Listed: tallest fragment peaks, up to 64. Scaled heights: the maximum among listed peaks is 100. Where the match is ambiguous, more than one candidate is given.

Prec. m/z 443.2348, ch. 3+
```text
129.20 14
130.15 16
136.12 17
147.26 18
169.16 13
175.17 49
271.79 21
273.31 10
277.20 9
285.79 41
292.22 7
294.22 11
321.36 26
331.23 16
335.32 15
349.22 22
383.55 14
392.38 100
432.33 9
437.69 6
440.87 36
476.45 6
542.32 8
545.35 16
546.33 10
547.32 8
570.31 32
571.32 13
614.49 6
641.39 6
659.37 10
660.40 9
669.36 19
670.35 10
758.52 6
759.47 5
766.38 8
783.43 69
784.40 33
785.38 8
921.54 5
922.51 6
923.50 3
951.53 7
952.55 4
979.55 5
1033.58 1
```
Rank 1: HRFEVNPVW(ox)K
Probability correct: 75%
Runners-up: anything else (prob. 25%)
Ions assigned: 147.26 = y1 | 349.22 = y2 | 175.17 = y2^2+ | 545.35 = y4 | 273.31 = y4^2+ | 659.37 = y5 | 758.52 = y6 | 294.22 = b2 | 570.31 = b4 | 285.79 = b4^2+ | 669.36 = b5 | 335.32 = b5^2+ | 783.43 = b6 | 392.38 = b6^2+ | 440.87 = b7^2+ | 979.55 = b8 | 129.20 = y1-18 | 130.15 = y1-17 | 331.23 = y2-18 | 277.20 = b2-17 | 766.38 = b6-17 | 542.32 = a4 | 571.32 = b4 M+1 | 670.35 = b5 M+1 | 784.40 = b6 M+1

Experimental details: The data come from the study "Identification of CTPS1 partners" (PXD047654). The origin of the sample is Homo sapiens. The sample: strain: HEK293T; material: cells; extract: GFP-Trap immunoprecipitate, on-bead tryptic digest. Digestion was done with trypsin. Fragmentation by HCD; spectra measured on Orbitrap Fusion. Expect fragment mass errors of up to 0.5 m/z.